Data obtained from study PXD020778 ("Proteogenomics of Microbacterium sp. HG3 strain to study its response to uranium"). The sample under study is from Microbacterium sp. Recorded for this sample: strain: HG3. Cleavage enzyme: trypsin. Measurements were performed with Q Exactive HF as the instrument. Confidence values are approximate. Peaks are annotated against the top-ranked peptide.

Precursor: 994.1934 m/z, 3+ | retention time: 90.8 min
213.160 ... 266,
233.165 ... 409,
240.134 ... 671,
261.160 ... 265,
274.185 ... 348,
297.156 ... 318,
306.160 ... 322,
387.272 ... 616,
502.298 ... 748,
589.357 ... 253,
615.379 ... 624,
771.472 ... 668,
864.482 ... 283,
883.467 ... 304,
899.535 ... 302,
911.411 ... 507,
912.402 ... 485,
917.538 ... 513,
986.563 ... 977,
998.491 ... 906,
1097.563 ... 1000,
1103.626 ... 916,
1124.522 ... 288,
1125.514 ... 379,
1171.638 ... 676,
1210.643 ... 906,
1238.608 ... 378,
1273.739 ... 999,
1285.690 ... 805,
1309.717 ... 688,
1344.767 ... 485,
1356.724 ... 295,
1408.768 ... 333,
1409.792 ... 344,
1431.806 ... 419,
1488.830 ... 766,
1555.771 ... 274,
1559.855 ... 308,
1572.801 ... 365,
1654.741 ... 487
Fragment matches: 274.185 [y(2) +VR], 387.272 [y(3) +L], 502.298 [y(4) +D], 615.379 [y(5) +I], 771.472 [y(7) +GV], 899.535 [y(8) +Q], 986.563 [y(9) +S], 1171.638 [y(11) +GQ], 1285.690 [y(12) +N], 1356.724 [y(13) +A], 1572.801 [y(15) +DT], 883.467 [b(9)], 998.491 [b(10) +D], 1097.563 [b(11) +V], 1210.643 [b(12) +L], 1309.717 [b(13) +V], 1408.768 [b(14) +V], 1555.771 [y(15)-NH3], 213.160 [internal-VL]
Sequence: AEALRDAGVDVLVVDTANGQSQGVIDLVR
Estimated probability: 99%
Modified residues: none | Calculated mass: 2979.5625 Da | Error: -1.4 ppm | Explained intensity: 53% | Backbone bonds with an ion: 16 of 28 | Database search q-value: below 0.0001 | Protein match: IMP dehydrogenase (guaB, A0ACD4B9H0) | Protein positions: 239-267 | Order taken from the database: A1-V9, D15-T16, G19-Q20, G23-V24, V28-R29
Probably mixed in: FLPAAGSAGLSVTQVTEVLK, 2+, precursor 994.56. Ions: 261.160 [b(2)], 589.357 [y(5)], 1103.626 [y(10)], 1273.739 [y(12)], 1344.767 [y(13)], 1431.806 [y(14)], 1488.830 [y(15)], 1559.855 [y(16)]